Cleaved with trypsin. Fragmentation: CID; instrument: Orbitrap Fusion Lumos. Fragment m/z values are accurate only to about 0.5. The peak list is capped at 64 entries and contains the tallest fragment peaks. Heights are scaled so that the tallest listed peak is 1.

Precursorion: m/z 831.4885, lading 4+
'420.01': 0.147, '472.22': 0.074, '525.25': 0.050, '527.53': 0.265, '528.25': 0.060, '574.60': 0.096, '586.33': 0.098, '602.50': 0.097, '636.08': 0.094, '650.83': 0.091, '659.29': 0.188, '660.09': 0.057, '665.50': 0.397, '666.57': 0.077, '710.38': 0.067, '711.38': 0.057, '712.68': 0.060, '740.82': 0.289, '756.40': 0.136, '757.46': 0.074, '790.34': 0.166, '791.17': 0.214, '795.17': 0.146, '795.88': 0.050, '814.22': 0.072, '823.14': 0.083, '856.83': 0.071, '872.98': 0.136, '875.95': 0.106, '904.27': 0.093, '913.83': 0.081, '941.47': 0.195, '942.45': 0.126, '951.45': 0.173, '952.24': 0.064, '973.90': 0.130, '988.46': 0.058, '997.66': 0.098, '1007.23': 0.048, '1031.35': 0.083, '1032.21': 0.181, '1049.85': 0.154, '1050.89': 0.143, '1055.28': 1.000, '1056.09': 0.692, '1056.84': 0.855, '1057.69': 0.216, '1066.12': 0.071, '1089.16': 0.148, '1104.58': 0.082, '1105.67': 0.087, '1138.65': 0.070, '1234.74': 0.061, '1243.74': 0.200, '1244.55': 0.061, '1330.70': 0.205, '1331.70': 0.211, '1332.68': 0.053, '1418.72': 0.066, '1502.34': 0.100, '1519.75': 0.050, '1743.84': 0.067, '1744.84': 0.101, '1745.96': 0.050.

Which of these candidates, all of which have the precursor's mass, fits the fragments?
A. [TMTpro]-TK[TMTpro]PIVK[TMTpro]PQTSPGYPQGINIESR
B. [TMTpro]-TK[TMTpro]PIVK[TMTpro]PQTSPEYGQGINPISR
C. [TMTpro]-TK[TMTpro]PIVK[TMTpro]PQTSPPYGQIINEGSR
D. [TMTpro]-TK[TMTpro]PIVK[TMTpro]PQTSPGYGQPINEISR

Answer: B

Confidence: 99%
Peak identities: 420.01 b2^2+, 472.22 y4, 574.60 b5^2+, 586.33 y5, 665.50 y12^2+, 740.82 b12^3+, 756.40 y7, 757.46 y7 M+1, 795.17 b13^3+, 941.47 y9, 942.45 y9 M+1, 951.45 b18^3+, 1104.58 y10, 1330.70 y12, 1331.70 y12 M+1, 1743.84 y16